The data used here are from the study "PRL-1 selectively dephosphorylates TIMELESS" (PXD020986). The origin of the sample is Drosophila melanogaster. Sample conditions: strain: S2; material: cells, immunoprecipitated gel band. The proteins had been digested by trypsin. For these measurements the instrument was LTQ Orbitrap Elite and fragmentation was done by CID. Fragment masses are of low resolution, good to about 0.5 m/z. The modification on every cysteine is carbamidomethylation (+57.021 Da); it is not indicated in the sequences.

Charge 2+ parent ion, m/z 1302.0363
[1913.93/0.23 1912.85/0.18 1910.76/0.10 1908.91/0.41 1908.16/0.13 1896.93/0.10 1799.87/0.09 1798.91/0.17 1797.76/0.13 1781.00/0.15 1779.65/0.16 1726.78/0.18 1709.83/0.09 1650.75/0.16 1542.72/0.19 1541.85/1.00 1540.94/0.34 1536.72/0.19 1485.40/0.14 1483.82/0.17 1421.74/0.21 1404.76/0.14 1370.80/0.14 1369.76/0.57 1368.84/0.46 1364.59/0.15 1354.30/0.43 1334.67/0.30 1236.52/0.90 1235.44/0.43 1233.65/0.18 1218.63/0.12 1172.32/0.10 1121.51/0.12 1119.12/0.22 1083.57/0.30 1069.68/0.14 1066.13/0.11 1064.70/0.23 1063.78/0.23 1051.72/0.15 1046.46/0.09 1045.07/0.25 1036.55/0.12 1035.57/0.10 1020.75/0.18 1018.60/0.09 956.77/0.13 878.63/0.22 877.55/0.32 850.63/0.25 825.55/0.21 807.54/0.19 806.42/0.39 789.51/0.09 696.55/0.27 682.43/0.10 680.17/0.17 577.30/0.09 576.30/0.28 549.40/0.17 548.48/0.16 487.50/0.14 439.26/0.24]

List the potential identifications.
[Gln->pyro-Glu]-QQQAHDDAWGDWNNEEYEGSLK
Estimated confidence: confident, 99%

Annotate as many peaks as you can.
1368.84 (y11); 1235.44 (b11); 806.42 (b7); 1540.94 (y13); 877.55 (b8); 576.30 (b5); 696.55 (y6); 439.26 (b4); 1913.93 (y16 iso1); 1063.78 (b9); 878.63 (b8 iso1); 1421.74 (b12); 825.55 (y7); 807.54 (b7 iso1); 1726.78 (y14); 1912.85 (y16); 1483.82 (y12); 1798.91 (y15 iso1); 548.48 (a5); 1051.72 (y9-NH3); 1781.00 (y15-NH3); 1404.76 (b12-NH3); 1797.76 (y15); 1218.63 (b11-NH3); 1035.57 (a9); 577.30 (b5 iso1); 1709.83 (y14-NH3); 1046.46 (b9-NH3); 789.51 (b7-NH3)

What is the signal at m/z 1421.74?
m/z 1421.74 is identified as b12, representing the first 12 residues (QQQAHDDAWGDW), charge 1+.

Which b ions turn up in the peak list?
b4, b5, b7, b8, b9, b11 and b12.